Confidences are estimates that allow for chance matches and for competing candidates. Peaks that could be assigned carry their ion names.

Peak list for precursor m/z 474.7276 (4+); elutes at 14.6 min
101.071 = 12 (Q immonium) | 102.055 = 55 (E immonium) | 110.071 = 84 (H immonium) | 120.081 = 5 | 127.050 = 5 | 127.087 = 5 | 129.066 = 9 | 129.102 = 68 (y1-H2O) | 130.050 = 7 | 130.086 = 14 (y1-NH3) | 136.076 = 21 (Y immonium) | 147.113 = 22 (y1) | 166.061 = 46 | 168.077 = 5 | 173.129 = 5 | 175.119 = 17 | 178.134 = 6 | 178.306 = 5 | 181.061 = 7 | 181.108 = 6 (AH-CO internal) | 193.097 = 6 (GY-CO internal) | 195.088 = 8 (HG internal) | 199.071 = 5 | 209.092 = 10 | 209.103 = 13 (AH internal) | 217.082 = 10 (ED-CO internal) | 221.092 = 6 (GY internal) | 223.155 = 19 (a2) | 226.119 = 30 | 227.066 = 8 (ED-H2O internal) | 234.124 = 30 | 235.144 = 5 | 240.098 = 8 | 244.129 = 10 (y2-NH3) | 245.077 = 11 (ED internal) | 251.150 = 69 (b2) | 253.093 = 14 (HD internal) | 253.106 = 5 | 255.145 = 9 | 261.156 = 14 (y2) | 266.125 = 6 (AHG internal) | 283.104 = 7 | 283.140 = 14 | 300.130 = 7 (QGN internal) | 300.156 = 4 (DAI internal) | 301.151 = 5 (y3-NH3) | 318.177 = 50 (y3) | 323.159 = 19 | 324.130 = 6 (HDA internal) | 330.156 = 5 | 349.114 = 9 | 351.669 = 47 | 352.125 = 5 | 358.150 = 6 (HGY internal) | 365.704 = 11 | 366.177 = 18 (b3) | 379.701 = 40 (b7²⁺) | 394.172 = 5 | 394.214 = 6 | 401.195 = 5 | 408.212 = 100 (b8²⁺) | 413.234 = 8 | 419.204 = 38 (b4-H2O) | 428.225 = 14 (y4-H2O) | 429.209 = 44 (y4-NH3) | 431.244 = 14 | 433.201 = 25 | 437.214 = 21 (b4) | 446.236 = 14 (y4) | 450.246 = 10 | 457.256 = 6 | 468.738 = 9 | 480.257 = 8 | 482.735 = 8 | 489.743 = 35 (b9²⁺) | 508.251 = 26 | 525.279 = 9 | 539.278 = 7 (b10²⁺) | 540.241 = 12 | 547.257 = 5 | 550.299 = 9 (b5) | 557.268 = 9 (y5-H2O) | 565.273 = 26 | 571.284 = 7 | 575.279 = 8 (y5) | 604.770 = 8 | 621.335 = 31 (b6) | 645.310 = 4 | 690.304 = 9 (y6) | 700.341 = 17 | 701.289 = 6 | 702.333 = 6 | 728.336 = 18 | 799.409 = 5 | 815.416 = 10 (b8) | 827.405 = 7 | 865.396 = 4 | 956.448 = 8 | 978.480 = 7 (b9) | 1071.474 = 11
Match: IHDAIAHGYVEDEQGNK - near certain
Chemical formula: C81H122N24O29
Precursor mass error: +0.2 ppm
Bonds covered: 15 of 16
Precursor neutral mass: 1894.881 Da

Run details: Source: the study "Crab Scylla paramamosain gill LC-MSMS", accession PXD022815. Sample: Scylla paramamosain. Cleavage enzyme: trypsin. Instrument and fragmentation method: Orbitrap Fusion Lumos, HCD.